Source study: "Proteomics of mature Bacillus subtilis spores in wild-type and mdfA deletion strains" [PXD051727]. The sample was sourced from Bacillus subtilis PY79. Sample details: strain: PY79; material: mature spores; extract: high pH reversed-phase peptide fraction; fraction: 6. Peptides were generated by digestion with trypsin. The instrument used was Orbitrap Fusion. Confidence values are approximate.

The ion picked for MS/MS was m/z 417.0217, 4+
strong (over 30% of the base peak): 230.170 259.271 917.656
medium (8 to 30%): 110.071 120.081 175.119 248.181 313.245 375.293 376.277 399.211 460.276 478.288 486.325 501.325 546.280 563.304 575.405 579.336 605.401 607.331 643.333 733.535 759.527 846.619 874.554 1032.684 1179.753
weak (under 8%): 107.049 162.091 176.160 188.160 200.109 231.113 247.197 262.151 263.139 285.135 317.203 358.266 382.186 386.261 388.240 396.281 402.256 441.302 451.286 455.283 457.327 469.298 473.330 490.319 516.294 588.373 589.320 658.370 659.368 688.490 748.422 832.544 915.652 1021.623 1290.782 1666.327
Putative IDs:
- [TMT6plex]-KQFDAIK[TMT6plex]K[TMT6plex]: probable
PTMs: a TMT 6/10/11-plex tag on the N-terminus, a TMT 6/10/11-plex tag on K7 and a TMT 6/10/11-plex tag on K8 | Chemical formula: C69[13C]12H136N15[15N]3O18 | Explained intensity: 37% | Bond coverage: 7 of 7 | Protein match: Pyruvate dehydrogenase E1 component subunit alpha (pdhA, P21881) | Position in protein: 14-21 | Taxon: Bacillus subtilis | Precursor neutral mass: 1664.058 Da | Stretches of unproven order: none
Annotated peaks:
y1 +K[TMT6plex] 376.28
y2 +K[TMT6plex] 733.54
y3 +I 846.62
y4 +A 917.66
y5 +D 1032.68
y6 +F 1179.75
b1 +[TMT6plex]-K 358.27
b2 +Q 486.33
b3^2+ +F 317.20
b4 +D 748.42
y7-NH3 1290.78
b2-NH3 469.30
a3 605.40
imm(F) 120.08
cleaved tag 230.17